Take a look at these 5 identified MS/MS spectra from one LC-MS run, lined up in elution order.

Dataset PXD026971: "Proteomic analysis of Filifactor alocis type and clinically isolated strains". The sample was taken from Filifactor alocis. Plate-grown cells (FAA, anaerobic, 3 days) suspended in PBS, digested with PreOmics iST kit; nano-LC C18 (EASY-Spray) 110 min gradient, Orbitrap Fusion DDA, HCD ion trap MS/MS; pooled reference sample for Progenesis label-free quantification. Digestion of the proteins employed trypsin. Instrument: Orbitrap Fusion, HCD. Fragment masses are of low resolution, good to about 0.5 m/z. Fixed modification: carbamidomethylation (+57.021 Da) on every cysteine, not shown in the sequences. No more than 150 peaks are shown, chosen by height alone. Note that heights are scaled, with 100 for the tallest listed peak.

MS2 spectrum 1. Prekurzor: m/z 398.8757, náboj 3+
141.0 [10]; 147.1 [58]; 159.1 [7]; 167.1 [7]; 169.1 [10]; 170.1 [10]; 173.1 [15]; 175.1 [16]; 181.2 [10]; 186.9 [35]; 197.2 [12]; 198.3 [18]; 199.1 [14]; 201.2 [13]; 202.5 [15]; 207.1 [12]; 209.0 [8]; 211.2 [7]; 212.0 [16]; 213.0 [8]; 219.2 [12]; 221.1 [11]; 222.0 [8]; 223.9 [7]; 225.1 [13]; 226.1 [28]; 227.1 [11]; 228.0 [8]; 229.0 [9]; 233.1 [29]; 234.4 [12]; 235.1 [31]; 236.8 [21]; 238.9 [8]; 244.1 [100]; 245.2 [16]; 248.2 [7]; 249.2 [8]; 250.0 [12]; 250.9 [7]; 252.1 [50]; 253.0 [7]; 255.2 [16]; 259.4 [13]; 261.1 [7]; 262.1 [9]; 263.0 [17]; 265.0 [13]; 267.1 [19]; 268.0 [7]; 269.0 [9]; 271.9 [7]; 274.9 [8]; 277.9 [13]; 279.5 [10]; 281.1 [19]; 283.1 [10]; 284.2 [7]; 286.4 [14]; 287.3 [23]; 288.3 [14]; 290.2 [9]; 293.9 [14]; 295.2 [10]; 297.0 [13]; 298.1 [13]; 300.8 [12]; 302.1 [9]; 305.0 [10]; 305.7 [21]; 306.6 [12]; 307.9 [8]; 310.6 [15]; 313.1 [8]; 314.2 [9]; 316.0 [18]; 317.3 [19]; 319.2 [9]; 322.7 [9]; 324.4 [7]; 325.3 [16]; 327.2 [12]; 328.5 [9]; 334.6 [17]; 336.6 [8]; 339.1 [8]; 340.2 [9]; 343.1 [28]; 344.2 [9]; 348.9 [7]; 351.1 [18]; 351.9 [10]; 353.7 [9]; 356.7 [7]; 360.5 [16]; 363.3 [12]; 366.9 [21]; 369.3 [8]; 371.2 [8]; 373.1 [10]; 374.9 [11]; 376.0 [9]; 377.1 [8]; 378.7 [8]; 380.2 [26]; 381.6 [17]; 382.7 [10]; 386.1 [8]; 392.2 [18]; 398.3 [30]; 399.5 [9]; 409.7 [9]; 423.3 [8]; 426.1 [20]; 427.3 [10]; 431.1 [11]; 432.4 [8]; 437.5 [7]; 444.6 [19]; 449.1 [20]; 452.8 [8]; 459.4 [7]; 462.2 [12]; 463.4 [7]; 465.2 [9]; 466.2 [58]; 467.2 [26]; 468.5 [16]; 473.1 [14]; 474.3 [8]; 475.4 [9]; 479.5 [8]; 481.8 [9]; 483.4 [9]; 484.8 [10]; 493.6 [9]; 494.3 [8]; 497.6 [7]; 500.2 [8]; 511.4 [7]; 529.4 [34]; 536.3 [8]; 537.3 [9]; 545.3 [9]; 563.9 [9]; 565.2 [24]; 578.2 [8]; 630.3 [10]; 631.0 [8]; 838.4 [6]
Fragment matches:
147.1	y1 +K
244.1	y2 +P
529.4	y5 +GEV
630.3	y6 +T
252.1	b2 +NH
351.1	b3 +V
466.2	b4 +D
565.2	b5 +V
283.1	b5++
235.1	b2-NH3
Candidate peptides:
#1 NHVDVTGEVPK 99%
Error: +1.0 ppm | Order not shown by the fragments: N1-H2, G7-V9

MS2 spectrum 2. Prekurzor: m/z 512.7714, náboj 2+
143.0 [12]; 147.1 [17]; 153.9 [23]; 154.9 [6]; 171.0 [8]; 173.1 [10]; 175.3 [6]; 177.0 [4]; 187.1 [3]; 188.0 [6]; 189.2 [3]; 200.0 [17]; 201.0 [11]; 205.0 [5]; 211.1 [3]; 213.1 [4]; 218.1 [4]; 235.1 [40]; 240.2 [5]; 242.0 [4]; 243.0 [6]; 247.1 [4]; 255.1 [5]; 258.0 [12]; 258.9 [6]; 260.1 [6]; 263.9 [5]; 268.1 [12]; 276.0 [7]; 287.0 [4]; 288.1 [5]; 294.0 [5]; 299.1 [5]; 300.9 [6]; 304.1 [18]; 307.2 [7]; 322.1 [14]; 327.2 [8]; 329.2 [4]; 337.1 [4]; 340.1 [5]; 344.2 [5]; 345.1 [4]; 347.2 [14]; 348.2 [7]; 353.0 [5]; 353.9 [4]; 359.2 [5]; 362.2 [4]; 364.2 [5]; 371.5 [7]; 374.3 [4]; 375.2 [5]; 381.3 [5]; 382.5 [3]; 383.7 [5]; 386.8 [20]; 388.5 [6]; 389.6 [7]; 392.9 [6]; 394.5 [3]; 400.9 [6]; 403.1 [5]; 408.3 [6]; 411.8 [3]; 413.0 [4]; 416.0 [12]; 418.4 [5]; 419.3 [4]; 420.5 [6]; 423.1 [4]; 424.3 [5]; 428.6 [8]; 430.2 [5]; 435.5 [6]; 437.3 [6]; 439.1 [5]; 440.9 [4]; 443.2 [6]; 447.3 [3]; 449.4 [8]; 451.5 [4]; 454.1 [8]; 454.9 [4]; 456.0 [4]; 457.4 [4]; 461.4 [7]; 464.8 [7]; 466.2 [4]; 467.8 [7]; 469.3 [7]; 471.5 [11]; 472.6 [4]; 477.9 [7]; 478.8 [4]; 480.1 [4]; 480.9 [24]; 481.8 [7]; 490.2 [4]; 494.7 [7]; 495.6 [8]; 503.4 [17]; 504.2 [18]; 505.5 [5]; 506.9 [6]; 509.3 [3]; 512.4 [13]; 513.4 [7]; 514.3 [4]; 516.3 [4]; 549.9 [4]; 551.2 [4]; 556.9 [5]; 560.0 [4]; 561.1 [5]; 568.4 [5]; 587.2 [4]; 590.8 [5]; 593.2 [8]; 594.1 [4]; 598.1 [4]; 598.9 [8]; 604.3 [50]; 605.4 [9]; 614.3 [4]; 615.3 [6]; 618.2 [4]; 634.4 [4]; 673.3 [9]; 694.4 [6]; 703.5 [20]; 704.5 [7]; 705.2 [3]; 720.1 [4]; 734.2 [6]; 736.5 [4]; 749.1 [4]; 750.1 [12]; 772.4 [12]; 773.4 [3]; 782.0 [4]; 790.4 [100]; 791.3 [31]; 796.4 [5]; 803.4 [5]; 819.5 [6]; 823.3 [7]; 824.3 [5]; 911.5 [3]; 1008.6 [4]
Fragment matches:
147.1	y1 +K
260.1	y2 +I
347.2	y3 +S
503.4	y5 +GV
604.3	y6 +T
703.5	y7 +V
790.4	y8 +S
235.1	b2 +SM(+15.99)
322.1	b3 +S
772.4	y8-H2O
304.1	b3-H2O
605.4	y6 M+1
704.5	y7 M+1
791.3	y8 M+1
Candidate peptides:
#1 SM(+15.99)SVTGVSIK 99%
Error: +1.2 ppm | Order not shown by the fragments: S1-M2, G6-V7

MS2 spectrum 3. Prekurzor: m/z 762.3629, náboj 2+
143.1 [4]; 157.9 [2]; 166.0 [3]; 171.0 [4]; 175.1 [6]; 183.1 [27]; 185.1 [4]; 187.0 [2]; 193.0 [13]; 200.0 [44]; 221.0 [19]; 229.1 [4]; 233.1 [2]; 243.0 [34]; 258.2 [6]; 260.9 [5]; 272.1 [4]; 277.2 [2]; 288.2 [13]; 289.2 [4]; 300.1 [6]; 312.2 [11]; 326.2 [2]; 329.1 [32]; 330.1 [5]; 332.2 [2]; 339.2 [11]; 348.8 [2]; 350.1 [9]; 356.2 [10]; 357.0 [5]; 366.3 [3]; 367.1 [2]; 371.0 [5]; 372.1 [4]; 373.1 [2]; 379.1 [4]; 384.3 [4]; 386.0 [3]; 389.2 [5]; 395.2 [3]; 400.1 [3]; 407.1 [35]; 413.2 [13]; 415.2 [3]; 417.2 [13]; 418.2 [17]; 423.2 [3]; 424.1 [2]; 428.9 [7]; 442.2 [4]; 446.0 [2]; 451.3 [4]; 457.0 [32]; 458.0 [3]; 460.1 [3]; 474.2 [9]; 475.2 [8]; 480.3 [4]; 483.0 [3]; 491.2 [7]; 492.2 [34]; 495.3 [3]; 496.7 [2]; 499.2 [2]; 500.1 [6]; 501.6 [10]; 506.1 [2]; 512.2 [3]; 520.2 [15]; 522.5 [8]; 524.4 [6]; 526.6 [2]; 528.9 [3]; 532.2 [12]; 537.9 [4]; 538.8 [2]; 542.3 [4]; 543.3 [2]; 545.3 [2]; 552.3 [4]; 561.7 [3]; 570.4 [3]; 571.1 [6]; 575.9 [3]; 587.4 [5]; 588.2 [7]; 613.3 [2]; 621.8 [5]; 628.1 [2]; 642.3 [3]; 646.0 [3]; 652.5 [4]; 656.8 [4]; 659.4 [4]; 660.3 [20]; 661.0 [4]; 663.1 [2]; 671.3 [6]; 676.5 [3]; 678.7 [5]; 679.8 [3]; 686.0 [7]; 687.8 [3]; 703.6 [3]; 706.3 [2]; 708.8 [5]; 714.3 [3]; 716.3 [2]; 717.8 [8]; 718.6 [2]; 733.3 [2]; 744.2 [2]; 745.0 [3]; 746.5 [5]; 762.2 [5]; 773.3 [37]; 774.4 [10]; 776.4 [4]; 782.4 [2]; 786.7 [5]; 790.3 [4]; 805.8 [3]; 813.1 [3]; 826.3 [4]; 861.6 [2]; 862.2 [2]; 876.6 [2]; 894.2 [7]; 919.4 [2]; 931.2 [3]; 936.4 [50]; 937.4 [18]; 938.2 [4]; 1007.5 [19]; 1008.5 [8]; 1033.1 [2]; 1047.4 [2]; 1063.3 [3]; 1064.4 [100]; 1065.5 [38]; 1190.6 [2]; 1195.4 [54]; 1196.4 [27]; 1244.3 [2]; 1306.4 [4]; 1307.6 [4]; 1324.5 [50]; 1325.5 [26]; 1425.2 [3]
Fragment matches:
175.1	y1 +R
288.2	y2 +L
417.2	y3 +E
532.2	y4 +D
660.3	y5 +Q
773.3	y6 +L
936.4	y7 +Y
1007.5	y8 +A
1064.4	y9 +G
1195.4	y10 +M
1324.5	y11 +E
200.0	b2 +AQ
329.1	b3 +E
460.1	b4 +M
588.2	b6 +GA
919.4	y7-NH3
1047.4	y9-NH3
183.1	b2-NH3
312.2	b3-NH3
442.2	b4-H2O
499.2	b5-H2O
500.1	b5-NH3
571.1	b6-NH3
733.3	b7-H2O
774.4	y6 M+1
937.4	y7 M+1
1008.5	y8 M+1
1065.5	y9 M+1
1196.4	y10 M+1
1325.5	y11 M+1
Candidate peptides:
#1 AQEMGAYLQDELR 99%
Error: +1.7 ppm | Order not shown by the fragments: A1-Q2

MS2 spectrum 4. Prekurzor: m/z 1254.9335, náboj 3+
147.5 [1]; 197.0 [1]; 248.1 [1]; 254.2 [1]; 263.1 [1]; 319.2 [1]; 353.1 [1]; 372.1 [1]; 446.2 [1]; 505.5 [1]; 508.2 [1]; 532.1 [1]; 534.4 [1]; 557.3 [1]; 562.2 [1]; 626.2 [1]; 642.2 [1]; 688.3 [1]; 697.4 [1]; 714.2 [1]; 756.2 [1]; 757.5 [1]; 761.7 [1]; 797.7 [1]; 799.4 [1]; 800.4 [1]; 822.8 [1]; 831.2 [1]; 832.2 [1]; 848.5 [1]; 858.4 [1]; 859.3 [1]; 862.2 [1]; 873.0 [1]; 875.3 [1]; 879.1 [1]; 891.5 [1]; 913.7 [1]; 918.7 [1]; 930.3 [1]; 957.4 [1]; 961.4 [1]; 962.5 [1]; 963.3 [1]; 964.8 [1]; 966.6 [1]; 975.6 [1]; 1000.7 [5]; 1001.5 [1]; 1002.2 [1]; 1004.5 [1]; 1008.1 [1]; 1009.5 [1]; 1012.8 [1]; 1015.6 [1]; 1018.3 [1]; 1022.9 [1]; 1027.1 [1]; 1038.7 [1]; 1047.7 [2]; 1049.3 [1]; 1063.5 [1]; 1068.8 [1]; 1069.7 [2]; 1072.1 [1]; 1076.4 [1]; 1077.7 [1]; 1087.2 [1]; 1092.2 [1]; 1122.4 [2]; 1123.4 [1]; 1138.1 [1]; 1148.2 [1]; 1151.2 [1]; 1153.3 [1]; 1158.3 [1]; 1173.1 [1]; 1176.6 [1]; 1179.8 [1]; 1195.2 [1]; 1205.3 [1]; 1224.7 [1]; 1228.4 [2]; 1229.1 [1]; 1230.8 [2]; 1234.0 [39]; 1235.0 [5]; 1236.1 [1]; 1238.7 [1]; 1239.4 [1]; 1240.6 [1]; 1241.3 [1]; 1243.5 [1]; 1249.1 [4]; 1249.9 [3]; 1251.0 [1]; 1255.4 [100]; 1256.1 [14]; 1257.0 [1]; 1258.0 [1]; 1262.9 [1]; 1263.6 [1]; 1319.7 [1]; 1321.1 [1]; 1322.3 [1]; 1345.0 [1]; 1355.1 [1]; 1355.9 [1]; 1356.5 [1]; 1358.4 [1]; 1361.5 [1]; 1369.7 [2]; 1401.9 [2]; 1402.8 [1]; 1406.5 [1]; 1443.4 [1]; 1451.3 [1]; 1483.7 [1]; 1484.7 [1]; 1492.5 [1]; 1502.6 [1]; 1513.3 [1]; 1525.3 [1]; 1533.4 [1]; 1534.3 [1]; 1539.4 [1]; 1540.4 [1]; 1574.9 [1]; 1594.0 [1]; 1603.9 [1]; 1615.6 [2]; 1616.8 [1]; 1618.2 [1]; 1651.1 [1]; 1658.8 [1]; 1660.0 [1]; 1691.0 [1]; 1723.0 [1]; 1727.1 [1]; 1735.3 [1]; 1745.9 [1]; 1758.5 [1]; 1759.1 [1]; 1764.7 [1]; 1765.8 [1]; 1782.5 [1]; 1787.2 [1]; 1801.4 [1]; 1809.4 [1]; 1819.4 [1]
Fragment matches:
248.1	y2 +TK
319.2	y3 +A
534.4	y5 +SQ
961.4	y8 +YTY
1239.4	y10 +YD
891.5	y15++
1000.7	y17++ +AF
1321.1	y24++
505.5	b9++
1122.4	b10 +I
1205.3	b23++
1262.9	b24++ +D
1401.9	b26++ +YD
1483.7	b27++ +Y
1615.6	b29++ +TY
1723.0	b31++ +SQ
1249.1	parent-H2O+++
962.5	y8 M+1
1123.4	b10 M+1
Candidate peptides:
#1 ATVTADRM(+15.99)FIPVSSVGDAFGLTRDYDYTYSQATK 90%
Error: -2.6 ppm | Order not shown by the fragments: A1-F9, P11-D17, A18-F19, G20-R23, Y25-D26, T28-Y29, S30-Q31, T33-K34

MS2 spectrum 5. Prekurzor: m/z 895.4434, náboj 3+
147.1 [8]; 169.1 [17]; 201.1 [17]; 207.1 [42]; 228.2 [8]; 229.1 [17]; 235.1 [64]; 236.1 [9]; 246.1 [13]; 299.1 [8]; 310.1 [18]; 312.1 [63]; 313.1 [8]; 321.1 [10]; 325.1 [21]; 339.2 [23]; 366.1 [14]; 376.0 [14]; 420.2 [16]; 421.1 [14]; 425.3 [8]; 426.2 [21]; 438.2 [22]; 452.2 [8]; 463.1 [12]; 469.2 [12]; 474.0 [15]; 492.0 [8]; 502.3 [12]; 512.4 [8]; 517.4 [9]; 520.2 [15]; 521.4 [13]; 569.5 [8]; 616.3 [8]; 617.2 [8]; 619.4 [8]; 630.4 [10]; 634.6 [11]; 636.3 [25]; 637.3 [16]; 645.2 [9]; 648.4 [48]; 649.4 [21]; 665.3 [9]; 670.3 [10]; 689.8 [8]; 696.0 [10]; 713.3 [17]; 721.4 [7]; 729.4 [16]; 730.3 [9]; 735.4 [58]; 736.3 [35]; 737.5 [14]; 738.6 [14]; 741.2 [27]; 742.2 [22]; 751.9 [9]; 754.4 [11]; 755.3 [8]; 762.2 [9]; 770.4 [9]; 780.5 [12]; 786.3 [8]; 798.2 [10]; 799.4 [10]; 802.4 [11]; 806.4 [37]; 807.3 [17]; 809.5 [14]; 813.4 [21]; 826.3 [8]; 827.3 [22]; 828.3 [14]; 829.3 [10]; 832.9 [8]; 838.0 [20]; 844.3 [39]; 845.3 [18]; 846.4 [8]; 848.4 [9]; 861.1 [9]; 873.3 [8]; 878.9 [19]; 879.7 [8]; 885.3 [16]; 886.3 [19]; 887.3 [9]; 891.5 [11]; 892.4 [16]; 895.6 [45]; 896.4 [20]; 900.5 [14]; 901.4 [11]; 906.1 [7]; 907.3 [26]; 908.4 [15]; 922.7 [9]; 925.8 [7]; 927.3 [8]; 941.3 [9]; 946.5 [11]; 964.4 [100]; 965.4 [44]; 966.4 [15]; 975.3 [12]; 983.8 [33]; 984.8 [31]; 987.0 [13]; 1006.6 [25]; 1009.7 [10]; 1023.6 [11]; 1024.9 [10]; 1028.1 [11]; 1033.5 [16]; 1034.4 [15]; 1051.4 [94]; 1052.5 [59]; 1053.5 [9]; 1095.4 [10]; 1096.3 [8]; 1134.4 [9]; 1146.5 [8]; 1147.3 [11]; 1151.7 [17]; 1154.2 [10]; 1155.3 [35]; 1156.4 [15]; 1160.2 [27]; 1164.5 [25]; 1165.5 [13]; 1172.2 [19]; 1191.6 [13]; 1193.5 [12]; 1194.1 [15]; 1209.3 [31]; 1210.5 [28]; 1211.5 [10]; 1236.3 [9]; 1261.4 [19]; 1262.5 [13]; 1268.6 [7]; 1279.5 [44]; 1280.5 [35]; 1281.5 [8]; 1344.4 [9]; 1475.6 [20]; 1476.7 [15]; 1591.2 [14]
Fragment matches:
147.1	y1 +K
310.1	y2 +Y
438.2	y3 +Q
648.4	y5 +PI
735.4	y6 +S
806.4	y7 +A
907.3	y8 +T
964.4	y9 +G
1051.4	y10 +S
1164.5	y11 +I
1279.5	y12 +D
689.8	y13++ +V
1475.6	y14 +P
738.6	y14++
900.5	y17++ +PLN
1160.2	y22++
235.1	b2 +AY
366.1	b3 +M
463.1	b4 +P
741.2	b6 +MF
798.2	b7 +G
885.3	b8 +S
1095.4	b10 +PL
1209.3	b11 +N
861.1	b16++
975.3	b19++ +GTA
420.2	y3-H2O
1033.5	y10-H2O
1146.5	y11-H2O
786.3	y15-H2O++
207.1	a2
649.4	y5 M+1
736.3	y6 M+1
807.3	y7 M+1
908.4	y8 M+1
965.4	y9 M+1
1052.5	y10 M+1
1096.3	b10 M+1
1165.5	y11 M+1
1280.5	y12 M+1
1476.7	y14 M+1
Candidate peptides:
#1 AYMPMFGSPLNPVDISGTASPIQYK 99%
Error: +2.1 ppm | Order not shown by the fragments: A1-Y2, M5-F6, P9-L10, P21-I22